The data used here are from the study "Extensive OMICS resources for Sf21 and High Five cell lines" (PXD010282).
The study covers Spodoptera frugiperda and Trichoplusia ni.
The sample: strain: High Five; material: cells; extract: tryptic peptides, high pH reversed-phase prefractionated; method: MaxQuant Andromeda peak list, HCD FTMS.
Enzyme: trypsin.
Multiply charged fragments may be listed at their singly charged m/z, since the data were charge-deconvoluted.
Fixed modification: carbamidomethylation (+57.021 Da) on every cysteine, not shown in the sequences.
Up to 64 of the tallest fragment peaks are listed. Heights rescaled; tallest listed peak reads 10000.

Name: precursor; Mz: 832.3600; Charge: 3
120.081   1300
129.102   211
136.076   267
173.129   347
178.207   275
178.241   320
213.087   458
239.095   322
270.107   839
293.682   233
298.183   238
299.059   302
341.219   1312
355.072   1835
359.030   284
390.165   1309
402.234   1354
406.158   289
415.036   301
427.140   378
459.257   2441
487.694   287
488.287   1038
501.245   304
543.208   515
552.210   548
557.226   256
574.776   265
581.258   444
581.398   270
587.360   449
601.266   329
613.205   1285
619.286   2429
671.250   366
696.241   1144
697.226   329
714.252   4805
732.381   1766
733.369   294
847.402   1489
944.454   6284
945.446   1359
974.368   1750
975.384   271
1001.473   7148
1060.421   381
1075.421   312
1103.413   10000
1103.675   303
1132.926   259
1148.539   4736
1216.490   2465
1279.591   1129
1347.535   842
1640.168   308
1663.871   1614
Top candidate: [Carbamyl]-DMHGETPYEIMFGPDICGPGTK
Probability: 70%
Alternative assignments: anything else (prob. 30%)
Peaks accounted for: 120.081 is immonium F, 129.102 is y1-H2O, 136.076 is immonium Y, 213.087 is int PD, 270.107 is int GPD, 390.165 is int PYE, 402.234 is y4, 406.158 is b7++, 427.140 is b3, 459.257 is y5, 487.694 is b8++, 501.245 is y10++, 543.208 is b9-H2O++, 552.210 is b9++, 574.776 is y11++, 613.205 is b5, 619.286 is y6, 696.241 is b6-H2O, 714.252 is b6, 732.381 is y7, 847.402 is y8, 944.454 is y9, 974.368 is b8, 1001.473 is y10, 1075.421 is a9, 1103.413 is b9, 1148.539 is y11, 1216.490 is b10, 1279.591 is y12, 1347.535 is b11